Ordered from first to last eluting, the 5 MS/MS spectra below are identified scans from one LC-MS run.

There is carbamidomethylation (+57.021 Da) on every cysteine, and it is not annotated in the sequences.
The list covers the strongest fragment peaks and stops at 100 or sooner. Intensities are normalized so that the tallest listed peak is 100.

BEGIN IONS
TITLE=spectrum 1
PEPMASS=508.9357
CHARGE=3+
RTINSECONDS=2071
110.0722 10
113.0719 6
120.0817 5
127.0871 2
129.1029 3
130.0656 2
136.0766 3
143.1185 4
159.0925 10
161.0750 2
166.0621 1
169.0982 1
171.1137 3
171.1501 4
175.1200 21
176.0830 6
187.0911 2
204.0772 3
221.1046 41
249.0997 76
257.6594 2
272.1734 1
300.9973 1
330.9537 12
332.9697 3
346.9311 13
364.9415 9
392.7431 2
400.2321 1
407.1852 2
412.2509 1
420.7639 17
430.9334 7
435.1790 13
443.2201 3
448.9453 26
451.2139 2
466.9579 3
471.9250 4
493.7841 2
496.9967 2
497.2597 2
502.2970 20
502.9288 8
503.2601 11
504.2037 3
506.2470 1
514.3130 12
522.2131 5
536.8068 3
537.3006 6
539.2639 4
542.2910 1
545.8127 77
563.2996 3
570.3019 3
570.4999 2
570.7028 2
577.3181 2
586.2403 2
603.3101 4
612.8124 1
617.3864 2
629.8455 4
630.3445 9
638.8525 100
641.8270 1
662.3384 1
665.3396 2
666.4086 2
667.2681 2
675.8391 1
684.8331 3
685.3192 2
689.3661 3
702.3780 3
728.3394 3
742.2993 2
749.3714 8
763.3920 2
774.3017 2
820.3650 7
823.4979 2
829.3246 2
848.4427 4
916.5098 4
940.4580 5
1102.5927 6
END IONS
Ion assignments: 110.0722 immonium H | 136.0766 immonium Y | 143.1185 internal-GL-28 | 159.0925 immonium W | 171.1137 internal-GL | 175.1200 y1 | 221.1046 a2 | 249.0997 b2 | 257.6594 y5^2+ | 400.2321 y4-17 | 407.1852 a3 | 412.2509 y8-17^2+ | 420.7639 y8^2+ | 435.1790 b3 | 471.9250 y12^3+ | 493.7841 y9-17^2+ | 502.2970 y9^2+ | 502.9288 parent-18^3+ | 503.2601 parent-17^3+ | 504.2037 b4-18 | 506.2470 b8^2+ | 514.3130 y5 | 522.2131 b4 | 536.8068 y10-18^2+ | 537.3006 y10-17^2+ | 545.8127 y10^2+ | 629.8455 y11-18^2+ | 630.3445 y11-17^2+ | 638.8525 y11^2+ | 667.2681 b5-18 | 675.8391 b12^2+ | 742.2993 b6 | 823.4979 y8-17
Candidate: [Gln->pyro-Glu]-QHWSYGLRPGGKR 99%
Share of listed intensity explained: 69%
Bonds covered: 8 of 12
Measured neutral mass: 1523.785 Da

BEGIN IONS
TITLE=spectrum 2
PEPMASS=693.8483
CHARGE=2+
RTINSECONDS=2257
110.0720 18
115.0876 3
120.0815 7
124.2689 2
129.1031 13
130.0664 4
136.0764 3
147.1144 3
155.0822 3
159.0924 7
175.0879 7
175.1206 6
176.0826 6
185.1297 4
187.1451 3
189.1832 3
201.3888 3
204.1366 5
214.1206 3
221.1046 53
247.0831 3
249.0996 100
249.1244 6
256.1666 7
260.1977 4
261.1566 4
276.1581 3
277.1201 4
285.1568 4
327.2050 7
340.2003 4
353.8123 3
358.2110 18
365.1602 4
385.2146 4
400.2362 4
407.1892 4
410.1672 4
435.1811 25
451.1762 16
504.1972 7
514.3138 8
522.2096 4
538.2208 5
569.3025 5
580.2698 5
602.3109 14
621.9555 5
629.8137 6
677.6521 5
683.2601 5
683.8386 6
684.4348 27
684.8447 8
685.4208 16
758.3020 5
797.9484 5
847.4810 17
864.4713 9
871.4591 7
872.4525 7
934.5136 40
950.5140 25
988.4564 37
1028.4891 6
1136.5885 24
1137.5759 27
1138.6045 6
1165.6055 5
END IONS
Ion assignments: 110.0720 immonium H | 129.1031 y1-18 | 136.0764 immonium Y | 147.1144 y1 | 159.0924 immonium W | 204.1366 y2 | 249.0996 b2-18 | 261.1566 y3 | 340.2003 y4-18 | 358.2110 y4 | 435.1811 b3-18 | 514.3138 y5 | 522.2096 b4-18 | 684.8447 parent-18^2+ | 847.4810 y8 | 934.5136 y9
Candidate: Q[Deamidated]HWSYGLRPGGK 90%
Share of listed intensity explained: 38%
Bonds covered: 7 of 11
Measured neutral mass: 1385.682 Da

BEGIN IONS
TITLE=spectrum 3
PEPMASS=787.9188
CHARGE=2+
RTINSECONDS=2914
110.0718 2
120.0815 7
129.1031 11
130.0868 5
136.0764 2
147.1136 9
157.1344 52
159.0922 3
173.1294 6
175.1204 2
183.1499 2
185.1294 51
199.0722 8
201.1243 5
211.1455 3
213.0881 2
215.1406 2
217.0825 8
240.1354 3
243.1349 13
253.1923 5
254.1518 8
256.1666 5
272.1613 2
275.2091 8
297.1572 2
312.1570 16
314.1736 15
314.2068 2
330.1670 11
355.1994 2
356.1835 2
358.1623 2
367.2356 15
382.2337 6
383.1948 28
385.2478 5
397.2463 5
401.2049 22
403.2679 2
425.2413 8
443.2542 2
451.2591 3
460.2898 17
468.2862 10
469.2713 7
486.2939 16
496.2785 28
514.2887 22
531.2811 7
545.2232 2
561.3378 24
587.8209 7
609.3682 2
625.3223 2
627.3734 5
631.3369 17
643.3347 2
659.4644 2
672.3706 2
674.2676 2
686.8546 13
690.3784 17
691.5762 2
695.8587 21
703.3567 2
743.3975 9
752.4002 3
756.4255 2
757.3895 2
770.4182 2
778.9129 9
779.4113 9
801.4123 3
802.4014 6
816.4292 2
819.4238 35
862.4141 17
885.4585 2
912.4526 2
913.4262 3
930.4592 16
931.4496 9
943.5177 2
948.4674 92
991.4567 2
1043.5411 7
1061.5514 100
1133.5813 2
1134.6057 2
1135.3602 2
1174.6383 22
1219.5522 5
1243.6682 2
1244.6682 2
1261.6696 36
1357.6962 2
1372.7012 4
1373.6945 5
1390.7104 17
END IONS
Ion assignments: 129.1031 y1-18 | 130.0868 y1-17 | 147.1136 y1 | 157.1344 a2 | 173.1294 internal-SL-28 | 185.1294 b2 | 199.0722 internal-ES-18 | 201.1243 internal-SL | 215.1406 internal-LE-28 | 217.0825 internal-ES | 243.1349 internal-LE | 275.2091 y2 | 312.1570 internal-LES-18 | 314.1736 b3 | 314.2068 internal-SLI | 330.1670 internal-LES | 383.1948 b4-18 | 401.2049 b4 | 403.2679 y3 | 443.2542 internal-LESL | 460.2898 y4 | 486.2939 a5 | 496.2785 b5-18 | 514.2887 b5 | 531.2811 y9^2+ | 561.3378 y5 | 587.8209 y10^2+ | 609.3682 b6-18 | 627.3734 b6 | 631.3369 y11^2+ | 672.3706 y6-18 | 686.8546 y12-18^2+ | 690.3784 y6 | 695.8587 y12^2+ | 743.3975 y13-18^2+ | 752.4002 y13^2+ | 778.9129 parent-18^2+ | 779.4113 parent-17^2+ | 801.4123 y7-18 | 802.4014 y7-17 | 819.4238 y7 | 885.4585 b8 | 930.4592 y8-18 | 948.4674 y8 | 1043.5411 y9-18 | 1061.5514 y9 | 1174.6383 y10 | 1243.6682 y11-18 | 1244.6682 y11-18 iso1 | 1261.6696 y11 | 1372.7012 y12-18 | 1373.6945 y12-17 | 1390.7104 y12
Candidate: ALESLIEEETGQKK 99%
Share of listed intensity explained: 83%
Bonds covered: 13 of 13
Measured neutral mass: 1573.823 Da

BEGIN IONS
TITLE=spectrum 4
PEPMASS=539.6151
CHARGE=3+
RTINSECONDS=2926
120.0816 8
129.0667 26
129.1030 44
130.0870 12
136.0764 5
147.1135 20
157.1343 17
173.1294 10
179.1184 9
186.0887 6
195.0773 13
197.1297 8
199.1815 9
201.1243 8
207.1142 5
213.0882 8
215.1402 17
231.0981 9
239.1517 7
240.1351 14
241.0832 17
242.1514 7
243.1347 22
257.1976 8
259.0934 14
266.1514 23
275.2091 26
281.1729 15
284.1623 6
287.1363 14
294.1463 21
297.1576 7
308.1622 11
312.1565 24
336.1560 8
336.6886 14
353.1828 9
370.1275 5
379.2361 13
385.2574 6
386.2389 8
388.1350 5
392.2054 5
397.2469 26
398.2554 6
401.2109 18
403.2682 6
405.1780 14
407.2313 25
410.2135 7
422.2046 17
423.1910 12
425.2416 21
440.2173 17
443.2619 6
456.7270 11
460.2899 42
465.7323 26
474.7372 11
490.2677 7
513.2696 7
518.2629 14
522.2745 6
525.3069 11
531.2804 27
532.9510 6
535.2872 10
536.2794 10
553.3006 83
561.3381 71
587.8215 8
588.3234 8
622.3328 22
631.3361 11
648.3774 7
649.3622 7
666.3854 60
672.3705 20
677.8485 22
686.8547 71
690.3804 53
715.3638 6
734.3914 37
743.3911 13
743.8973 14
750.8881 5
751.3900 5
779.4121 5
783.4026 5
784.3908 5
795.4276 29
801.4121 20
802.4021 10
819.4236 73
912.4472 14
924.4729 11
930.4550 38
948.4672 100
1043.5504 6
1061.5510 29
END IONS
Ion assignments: 129.1030 y1-18 | 130.0870 y1-17 | 147.1135 y1 | 173.1294 internal-SL-28 | 186.0887 internal-GQ | 201.1243 internal-SL | 213.0882 internal-ET-18 | 215.1402 internal-LE-28 | 231.0981 internal-ET | 241.0832 internal-EE-18 | 243.1347 internal-LE | 257.1976 y2-18 | 259.0934 internal-EE | 275.2091 y2 | 281.1729 y5^2+ | 287.1363 internal-TGQ | 336.6886 y6-18^2+ | 370.1275 internal-EEE-18 | 385.2574 y3-18 | 386.2389 y3-17 | 388.1350 internal-EEE | 401.2109 y7-18^2+ | 403.2682 y3 | 410.2135 y7^2+ | 443.2619 y4-17 | 460.2899 y4 | 465.7323 y8-18^2+ | 474.7372 y8^2+ | 522.2745 y9-18^2+ | 531.2804 y9^2+ | 561.3381 y5 | 587.8215 y10^2+ | 588.3234 y10^2+ iso1 | 622.3328 y11-18^2+ | 631.3361 y11^2+ | 672.3705 y6-18 | 686.8547 y12-18^2+ | 690.3804 y6 | 743.3911 y13-18^2+ | 743.8973 y13-18^2+ iso1 | 801.4121 y7-18 | 802.4021 y7-17 | 819.4236 y7 | 930.4550 y8-18 | 948.4672 y8 | 1043.5504 y9-18 | 1061.5510 y9
Candidate: [Acetyl]-ALESLIEEETGQKK 90%
Share of listed intensity explained: 57%
Bonds covered: 11 of 13
Measured neutral mass: 1615.823 Da

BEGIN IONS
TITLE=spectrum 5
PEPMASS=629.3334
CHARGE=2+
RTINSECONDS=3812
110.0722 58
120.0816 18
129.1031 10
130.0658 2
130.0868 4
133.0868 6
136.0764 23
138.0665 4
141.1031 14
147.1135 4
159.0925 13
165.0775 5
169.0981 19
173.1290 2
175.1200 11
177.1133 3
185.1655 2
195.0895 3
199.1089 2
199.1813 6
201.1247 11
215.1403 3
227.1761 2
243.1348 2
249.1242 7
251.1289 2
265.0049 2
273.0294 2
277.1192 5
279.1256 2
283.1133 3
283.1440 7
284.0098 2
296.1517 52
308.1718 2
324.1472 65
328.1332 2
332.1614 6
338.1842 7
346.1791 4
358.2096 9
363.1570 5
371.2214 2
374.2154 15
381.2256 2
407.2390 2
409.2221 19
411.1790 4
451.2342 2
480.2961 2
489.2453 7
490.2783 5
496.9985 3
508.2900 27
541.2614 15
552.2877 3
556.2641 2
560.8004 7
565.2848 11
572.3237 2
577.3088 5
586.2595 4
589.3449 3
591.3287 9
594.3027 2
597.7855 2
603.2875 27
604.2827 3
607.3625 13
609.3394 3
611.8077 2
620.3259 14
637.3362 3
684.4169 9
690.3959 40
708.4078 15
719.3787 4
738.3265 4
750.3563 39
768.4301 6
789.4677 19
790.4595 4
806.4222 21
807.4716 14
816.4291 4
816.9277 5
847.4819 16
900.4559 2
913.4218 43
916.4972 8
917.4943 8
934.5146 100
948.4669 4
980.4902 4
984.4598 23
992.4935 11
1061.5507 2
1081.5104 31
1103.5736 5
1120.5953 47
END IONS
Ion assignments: 110.0722 immonium H | 129.1031 y1-18 | 130.0868 y1-17 | 136.0764 immonium Y | 147.1135 y1 | 159.0925 immonium W | 296.1517 a2 | 324.1472 b2 | 358.2096 y4 | 411.1790 b3 | 490.2783 internal-YGLR | 552.2877 y10-17^2+ | 560.8004 y10^2+ | 620.3259 parent-18^2+ | 684.4169 y7 | 847.4819 y8 | 900.4559 b7 | 916.4972 y9-18 | 917.4943 y9-17 | 934.5146 y9 | 1103.5736 y10-17 | 1120.5953 y10
Candidate: HWSYGLRPGGK 99%
Share of listed intensity explained: 42%
Bonds covered: 6 of 10
Measured neutral mass: 1256.652 Da

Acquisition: Sample organism: Homo sapiens. How were the ions fragmented? By HCD.